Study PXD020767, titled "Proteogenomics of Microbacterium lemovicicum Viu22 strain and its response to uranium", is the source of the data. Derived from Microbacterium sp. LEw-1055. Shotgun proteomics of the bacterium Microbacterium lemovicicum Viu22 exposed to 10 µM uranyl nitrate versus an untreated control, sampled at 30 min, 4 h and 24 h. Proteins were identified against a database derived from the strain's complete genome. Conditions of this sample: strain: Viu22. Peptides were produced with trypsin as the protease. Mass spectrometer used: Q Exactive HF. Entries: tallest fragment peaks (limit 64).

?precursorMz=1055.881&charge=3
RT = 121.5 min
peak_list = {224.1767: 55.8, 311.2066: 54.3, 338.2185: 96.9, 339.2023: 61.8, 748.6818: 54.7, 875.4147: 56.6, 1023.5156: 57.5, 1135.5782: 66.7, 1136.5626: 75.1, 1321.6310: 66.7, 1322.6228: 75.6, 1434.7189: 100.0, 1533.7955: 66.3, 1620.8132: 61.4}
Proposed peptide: KINPLSPAEMVIDHSVIADLFGSENALER (prob. 0.60)
Assigned peaks: 224.18 is b2-18, 338.22 is b3-18, 339.20 is b3-17, 875.41 is y8, 1135.58 is y10, 1321.63 is y12, 1322.62 is y12+i, 1434.72 is y13, 1533.80 is y14, 1620.81 is y15